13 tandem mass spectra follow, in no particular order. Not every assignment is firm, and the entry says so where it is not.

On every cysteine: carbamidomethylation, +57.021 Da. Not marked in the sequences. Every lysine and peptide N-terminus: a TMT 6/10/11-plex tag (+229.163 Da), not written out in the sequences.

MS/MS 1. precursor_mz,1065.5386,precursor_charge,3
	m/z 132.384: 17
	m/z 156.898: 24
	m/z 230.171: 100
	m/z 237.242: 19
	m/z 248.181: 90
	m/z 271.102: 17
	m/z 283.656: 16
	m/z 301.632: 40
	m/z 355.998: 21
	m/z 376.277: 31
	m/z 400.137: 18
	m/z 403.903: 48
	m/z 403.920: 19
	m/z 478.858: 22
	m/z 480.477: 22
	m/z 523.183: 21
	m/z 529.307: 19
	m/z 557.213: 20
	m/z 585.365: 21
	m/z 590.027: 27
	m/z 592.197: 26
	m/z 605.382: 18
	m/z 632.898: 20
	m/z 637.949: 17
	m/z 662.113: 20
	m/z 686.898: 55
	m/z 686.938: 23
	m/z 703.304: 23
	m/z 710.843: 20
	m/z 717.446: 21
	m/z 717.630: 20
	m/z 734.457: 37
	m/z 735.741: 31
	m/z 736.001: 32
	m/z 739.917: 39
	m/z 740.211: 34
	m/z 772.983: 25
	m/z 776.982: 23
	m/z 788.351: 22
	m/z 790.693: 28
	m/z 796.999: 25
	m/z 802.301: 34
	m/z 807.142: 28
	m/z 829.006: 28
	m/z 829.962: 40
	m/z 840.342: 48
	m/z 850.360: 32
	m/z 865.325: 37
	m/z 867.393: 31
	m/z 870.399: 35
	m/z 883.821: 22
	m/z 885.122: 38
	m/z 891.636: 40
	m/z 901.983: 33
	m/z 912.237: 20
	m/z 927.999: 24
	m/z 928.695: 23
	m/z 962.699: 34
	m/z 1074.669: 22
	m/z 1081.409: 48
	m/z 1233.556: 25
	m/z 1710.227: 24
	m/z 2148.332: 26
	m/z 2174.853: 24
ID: unidentified

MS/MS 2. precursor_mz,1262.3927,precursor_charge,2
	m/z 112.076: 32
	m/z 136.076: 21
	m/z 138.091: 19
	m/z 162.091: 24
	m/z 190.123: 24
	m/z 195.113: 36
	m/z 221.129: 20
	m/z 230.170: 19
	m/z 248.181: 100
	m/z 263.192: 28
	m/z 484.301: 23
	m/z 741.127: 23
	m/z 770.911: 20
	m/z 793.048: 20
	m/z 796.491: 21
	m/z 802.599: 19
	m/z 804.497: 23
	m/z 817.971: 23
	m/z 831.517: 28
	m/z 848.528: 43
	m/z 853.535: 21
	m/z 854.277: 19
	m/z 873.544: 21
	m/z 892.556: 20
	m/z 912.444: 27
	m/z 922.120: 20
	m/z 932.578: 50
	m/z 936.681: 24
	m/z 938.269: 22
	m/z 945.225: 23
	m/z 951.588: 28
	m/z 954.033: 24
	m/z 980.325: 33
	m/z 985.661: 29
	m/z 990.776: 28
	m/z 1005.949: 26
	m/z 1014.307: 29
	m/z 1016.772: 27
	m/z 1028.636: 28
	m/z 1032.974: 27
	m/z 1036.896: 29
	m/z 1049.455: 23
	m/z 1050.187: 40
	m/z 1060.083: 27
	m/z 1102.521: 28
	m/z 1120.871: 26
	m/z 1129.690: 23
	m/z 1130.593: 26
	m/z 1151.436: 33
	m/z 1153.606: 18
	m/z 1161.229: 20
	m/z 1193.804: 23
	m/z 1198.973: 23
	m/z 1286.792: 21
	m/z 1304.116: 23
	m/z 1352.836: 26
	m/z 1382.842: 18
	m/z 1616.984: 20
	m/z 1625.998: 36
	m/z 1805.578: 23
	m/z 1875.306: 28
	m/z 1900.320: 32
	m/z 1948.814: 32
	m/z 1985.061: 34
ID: no confident match

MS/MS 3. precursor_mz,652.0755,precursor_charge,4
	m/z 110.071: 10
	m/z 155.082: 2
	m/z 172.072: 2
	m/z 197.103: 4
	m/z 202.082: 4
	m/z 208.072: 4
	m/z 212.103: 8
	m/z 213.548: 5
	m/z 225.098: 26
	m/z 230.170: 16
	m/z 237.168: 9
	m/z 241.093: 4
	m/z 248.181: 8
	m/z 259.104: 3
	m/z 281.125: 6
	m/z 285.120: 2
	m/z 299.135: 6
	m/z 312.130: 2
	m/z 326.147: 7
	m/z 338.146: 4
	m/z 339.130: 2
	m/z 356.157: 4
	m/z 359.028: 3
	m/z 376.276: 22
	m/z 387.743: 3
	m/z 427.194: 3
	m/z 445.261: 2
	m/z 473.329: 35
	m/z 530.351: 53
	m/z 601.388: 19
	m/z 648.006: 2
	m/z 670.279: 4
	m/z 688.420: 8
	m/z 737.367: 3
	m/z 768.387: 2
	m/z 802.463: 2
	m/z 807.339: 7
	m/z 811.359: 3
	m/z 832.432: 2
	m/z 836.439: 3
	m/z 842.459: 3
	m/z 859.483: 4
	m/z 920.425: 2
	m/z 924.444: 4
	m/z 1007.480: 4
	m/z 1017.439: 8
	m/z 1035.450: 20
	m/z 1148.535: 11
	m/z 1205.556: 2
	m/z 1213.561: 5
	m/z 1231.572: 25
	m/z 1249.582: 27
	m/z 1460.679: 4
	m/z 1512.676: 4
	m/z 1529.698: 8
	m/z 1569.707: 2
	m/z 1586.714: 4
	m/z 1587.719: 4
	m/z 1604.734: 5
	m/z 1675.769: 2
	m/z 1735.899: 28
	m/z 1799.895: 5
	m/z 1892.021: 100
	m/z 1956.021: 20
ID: not identified

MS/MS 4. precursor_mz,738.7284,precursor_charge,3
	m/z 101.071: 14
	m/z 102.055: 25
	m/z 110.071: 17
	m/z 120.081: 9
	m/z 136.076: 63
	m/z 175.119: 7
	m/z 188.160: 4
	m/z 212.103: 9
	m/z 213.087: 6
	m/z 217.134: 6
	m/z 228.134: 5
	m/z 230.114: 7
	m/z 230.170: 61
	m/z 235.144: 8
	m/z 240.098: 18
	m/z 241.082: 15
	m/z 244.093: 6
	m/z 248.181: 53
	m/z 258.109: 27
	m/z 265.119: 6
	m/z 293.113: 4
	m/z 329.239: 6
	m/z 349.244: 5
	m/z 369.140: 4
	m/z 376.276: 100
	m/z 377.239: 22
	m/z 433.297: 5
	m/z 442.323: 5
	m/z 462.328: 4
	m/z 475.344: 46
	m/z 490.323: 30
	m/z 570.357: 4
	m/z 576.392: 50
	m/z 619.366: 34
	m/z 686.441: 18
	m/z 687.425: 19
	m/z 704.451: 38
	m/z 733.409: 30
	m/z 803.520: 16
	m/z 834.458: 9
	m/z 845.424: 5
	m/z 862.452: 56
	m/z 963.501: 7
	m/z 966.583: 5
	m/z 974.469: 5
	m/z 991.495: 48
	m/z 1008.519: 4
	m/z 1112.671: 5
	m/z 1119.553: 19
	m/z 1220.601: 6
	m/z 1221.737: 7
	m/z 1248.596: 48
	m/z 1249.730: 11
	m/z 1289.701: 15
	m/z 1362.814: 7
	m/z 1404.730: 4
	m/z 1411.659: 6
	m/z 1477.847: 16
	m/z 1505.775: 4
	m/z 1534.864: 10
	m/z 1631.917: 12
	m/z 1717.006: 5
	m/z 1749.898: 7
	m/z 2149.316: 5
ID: no reliable match

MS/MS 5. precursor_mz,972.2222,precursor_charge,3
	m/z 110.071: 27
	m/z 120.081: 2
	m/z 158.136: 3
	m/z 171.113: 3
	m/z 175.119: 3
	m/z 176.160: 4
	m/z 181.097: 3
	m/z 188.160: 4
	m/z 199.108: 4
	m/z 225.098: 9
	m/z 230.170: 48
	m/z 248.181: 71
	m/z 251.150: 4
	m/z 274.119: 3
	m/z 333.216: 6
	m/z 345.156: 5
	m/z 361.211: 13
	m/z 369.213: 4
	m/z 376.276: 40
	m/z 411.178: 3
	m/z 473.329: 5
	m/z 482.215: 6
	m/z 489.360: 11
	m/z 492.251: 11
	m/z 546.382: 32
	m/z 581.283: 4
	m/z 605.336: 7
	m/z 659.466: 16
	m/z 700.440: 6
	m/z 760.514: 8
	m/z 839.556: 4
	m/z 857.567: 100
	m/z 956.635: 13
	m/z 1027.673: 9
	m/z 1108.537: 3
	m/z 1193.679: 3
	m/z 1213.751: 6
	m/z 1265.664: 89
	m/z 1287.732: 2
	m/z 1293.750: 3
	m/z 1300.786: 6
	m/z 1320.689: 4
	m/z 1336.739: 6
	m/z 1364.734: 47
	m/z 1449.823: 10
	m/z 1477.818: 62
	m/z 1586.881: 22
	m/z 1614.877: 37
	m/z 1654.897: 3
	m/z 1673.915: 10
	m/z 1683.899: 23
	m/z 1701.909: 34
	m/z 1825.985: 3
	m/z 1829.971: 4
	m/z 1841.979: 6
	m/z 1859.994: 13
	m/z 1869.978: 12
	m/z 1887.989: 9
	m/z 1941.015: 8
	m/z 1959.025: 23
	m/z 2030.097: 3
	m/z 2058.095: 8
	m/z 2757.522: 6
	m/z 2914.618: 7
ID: no reliable match

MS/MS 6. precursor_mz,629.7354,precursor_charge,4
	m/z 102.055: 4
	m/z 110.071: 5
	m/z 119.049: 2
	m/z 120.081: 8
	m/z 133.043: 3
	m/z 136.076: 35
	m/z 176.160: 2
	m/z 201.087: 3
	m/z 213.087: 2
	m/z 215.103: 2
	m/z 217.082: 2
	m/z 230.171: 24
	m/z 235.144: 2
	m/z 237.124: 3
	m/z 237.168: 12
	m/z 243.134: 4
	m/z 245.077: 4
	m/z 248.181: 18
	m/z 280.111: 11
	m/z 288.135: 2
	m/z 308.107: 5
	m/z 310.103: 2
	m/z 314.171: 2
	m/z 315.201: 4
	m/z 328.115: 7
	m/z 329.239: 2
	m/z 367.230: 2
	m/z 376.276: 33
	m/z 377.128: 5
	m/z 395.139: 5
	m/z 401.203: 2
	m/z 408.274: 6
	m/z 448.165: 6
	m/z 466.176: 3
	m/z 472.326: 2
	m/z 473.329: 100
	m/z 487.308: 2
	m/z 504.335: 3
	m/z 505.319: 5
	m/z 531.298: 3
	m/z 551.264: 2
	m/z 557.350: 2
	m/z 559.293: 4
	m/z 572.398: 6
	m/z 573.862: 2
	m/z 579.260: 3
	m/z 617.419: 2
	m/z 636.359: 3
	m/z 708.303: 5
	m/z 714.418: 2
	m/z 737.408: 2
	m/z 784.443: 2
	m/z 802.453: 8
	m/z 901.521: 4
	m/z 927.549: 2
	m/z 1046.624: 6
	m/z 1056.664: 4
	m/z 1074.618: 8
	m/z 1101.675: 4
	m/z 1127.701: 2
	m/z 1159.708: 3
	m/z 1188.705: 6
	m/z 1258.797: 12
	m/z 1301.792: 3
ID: no confident match

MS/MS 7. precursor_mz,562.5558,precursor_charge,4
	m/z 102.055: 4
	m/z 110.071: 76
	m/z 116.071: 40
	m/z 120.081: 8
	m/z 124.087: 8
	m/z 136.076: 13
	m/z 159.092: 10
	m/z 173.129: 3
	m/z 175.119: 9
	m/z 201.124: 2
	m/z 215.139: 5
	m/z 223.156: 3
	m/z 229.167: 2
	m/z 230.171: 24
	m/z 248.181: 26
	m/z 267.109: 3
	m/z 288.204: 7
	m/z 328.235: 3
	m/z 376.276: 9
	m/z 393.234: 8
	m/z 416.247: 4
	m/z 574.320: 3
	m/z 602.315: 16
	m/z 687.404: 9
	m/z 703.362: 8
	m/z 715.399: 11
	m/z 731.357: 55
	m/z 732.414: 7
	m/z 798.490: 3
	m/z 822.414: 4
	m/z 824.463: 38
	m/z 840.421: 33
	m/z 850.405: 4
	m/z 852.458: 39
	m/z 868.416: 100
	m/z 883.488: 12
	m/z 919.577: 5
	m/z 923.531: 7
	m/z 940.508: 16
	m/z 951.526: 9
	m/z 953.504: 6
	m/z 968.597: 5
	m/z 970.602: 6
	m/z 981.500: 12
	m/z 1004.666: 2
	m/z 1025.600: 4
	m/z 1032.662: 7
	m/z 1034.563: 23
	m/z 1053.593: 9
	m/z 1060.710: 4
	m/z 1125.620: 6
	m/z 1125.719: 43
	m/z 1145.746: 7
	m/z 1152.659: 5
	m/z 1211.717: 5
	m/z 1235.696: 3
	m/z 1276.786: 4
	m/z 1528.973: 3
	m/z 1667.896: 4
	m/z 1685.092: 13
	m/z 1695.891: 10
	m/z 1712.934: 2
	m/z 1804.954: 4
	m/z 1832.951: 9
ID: no confident match

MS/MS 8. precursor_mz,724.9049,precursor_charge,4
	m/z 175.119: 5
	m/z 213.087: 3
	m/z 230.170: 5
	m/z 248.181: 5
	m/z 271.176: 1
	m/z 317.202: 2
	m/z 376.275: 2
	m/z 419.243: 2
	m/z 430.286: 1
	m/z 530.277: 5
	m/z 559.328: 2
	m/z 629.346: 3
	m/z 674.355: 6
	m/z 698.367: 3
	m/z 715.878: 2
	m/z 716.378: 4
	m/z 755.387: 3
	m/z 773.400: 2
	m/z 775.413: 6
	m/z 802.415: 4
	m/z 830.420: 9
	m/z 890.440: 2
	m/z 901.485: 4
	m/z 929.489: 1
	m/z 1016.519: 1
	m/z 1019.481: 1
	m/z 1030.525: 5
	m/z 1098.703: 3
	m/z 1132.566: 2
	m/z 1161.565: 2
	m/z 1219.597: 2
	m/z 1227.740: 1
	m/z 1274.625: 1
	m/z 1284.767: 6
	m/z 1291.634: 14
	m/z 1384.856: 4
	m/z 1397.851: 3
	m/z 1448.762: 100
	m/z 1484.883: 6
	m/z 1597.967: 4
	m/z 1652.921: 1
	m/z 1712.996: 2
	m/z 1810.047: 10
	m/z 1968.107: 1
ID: unidentified

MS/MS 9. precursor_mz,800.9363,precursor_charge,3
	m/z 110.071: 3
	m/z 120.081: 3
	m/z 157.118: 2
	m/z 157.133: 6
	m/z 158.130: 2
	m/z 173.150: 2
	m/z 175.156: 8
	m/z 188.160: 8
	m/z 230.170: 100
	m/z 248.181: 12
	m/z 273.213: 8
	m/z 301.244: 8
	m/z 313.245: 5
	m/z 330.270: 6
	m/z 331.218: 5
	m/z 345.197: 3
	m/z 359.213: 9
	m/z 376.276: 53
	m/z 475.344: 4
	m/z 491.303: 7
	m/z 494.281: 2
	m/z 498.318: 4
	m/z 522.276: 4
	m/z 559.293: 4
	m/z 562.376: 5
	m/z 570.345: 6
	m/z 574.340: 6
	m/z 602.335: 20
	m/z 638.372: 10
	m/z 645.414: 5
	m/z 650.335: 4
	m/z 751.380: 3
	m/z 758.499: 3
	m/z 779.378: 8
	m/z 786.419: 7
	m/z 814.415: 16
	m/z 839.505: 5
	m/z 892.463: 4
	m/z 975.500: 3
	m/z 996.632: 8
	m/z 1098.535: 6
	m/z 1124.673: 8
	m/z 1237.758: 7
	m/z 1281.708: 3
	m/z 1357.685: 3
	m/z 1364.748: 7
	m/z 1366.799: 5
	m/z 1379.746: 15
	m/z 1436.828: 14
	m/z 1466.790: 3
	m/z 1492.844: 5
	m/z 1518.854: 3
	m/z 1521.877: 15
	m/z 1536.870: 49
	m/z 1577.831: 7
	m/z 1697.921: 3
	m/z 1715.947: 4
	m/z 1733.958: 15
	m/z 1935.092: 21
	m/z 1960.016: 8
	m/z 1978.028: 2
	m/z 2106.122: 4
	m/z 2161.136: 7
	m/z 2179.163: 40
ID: unknown

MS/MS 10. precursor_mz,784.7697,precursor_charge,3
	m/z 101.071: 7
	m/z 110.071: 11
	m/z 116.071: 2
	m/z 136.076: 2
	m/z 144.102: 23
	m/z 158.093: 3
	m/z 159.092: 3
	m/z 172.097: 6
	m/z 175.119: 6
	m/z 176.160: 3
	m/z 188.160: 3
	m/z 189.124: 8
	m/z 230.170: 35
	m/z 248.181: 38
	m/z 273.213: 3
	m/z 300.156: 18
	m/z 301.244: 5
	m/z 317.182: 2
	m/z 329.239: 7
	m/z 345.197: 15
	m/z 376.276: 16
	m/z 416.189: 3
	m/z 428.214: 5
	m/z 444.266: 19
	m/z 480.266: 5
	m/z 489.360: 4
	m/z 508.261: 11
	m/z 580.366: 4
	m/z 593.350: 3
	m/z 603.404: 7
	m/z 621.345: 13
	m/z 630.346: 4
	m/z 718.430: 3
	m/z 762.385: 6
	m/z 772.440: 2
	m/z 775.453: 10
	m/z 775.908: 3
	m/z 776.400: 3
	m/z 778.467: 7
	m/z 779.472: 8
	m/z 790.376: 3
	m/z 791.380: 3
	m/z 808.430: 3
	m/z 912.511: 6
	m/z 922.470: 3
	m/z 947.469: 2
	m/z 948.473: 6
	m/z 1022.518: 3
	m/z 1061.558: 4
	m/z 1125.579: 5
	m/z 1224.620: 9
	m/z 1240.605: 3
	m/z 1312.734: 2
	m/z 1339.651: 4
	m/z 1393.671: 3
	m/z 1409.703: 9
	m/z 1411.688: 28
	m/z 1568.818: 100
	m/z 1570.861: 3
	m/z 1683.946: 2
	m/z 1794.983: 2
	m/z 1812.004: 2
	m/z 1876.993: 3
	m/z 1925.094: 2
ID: no reliable match

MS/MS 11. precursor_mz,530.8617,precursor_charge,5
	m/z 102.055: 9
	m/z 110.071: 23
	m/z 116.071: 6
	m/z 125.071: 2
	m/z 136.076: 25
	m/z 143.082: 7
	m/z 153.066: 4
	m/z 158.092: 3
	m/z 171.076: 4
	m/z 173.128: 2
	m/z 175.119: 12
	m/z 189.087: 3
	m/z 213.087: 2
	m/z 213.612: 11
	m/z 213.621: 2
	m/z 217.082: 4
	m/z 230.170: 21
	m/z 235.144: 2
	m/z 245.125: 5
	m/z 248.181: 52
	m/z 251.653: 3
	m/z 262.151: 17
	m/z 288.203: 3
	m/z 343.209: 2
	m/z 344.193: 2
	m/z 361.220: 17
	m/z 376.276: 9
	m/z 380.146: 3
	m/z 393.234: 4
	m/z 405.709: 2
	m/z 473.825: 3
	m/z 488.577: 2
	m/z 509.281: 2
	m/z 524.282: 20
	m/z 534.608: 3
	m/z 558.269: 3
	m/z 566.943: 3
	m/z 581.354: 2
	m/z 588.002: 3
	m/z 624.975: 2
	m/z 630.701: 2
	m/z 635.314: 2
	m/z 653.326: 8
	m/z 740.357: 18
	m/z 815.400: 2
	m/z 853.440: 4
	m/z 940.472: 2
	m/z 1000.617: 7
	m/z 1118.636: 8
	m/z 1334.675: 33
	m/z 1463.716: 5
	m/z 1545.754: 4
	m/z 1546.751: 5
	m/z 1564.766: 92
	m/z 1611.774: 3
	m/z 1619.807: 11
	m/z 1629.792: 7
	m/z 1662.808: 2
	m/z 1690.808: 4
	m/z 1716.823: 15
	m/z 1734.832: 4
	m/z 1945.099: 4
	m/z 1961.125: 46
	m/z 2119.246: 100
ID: no confident match

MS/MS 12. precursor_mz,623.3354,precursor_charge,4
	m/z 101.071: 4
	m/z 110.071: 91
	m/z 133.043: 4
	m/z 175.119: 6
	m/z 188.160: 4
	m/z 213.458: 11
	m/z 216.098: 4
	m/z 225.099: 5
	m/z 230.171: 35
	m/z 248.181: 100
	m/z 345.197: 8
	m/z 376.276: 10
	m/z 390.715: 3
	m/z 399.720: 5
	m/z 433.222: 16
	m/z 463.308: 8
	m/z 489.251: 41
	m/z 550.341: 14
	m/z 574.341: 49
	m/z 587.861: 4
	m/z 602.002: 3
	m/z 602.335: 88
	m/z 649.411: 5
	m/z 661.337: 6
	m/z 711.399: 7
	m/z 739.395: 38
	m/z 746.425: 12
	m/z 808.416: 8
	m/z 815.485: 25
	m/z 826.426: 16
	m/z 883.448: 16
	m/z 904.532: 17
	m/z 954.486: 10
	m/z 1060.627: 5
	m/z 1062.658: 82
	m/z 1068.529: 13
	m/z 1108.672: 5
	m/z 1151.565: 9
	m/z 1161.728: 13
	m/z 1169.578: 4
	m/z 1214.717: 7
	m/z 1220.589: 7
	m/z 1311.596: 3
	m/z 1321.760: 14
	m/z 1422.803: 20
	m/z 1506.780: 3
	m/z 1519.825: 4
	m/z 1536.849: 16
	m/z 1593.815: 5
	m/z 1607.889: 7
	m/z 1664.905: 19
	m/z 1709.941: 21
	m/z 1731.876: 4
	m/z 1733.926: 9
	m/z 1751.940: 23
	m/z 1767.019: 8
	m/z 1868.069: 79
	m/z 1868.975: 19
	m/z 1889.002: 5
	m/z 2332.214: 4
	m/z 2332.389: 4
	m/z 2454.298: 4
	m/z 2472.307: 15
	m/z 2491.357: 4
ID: not identified

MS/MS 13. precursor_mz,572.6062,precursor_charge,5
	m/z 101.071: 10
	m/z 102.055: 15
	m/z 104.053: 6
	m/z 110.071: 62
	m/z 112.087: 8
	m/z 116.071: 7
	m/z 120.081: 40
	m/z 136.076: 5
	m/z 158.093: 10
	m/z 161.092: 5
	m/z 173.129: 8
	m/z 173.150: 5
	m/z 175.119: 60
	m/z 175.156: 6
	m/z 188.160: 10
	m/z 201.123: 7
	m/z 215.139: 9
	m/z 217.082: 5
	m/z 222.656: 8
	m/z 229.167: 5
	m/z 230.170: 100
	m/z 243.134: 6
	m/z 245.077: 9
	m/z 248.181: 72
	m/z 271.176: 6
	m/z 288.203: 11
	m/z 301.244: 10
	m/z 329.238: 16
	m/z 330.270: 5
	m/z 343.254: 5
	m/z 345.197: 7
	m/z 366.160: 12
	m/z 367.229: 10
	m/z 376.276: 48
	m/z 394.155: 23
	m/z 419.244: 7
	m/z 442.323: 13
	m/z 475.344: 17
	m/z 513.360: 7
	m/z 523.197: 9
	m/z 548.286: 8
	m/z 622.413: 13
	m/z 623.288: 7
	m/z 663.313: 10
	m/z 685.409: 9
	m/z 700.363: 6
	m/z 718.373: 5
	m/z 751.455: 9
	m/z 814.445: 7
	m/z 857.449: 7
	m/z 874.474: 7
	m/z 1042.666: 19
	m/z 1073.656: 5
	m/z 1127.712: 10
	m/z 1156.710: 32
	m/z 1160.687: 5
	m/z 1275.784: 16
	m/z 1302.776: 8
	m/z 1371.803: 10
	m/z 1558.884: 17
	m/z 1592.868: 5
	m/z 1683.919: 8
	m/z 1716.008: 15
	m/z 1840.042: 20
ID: unassigned

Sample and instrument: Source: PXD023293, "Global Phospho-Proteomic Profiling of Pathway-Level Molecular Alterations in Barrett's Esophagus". The sample was taken from Homo sapiens. The peptides result from digestion with trypsin. MS instrument: Q Exactive HF-X. Fragment m/z values are singly charged equivalents where a charge could be assigned, and as recorded otherwise.